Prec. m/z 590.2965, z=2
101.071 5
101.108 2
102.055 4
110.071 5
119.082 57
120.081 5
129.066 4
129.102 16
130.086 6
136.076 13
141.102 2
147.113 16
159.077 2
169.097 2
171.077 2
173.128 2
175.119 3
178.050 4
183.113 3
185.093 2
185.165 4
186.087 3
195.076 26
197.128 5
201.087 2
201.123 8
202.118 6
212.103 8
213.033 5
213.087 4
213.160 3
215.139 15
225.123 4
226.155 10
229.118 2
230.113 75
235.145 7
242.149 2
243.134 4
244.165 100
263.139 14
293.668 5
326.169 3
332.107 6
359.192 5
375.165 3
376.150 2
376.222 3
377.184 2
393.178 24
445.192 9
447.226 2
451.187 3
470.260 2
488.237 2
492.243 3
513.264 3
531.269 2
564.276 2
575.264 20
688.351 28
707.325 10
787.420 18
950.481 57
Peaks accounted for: immonium Q at 101.071 | immonium K at 101.108 | immonium E at 102.055 | y1-H2O at 129.102 | y1-NH3 at 130.086 | immonium Y at 136.076 | y1 at 147.113 | int. IS-CO at 173.128 | int. IS-H2O at 183.113 | int. VI-CO at 185.165 | int. IS at 201.123 | a2 at 202.118 | b2-H2O at 212.103 | b2-NH3 at 213.087 | int. VI at 213.160 | y2-H2O at 226.155 | b2 at 230.113 | int. YV-CO at 235.145 | y2 at 244.165 | int. YV at 263.139 | int. SED at 332.107 | y3 at 359.192 | b3-H2O at 375.165 | b3-NH3 at 376.150 | int. YVI at 376.222 | b3 at 393.178 | int. ISED at 445.192 | y4 at 488.237 | b4 at 492.243 | y5 at 575.264 | y6 at 688.351 | y7 at 787.420 | y8 at 950.481
Proposed peptides:
* TQYVISEDPK, very high
Precursor error: -2.9 ppm
Intensity explained: 72%
Cleavages seen: 8 of 9
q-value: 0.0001
Source protein: Vitellogenin 2 (vtg2, Q1MTC4)
Location: 164-173
Neutral mass: 1178.578 Da
Residues whose order the peaks leave open: T1-Q2

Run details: Source species: Danio rerio. The sample: material: larval heads. enzyme=trypsin. The instrument used was Q Exactive. Where isotope peaks gave a fragment's charge, it was converted to its singly charged m/z.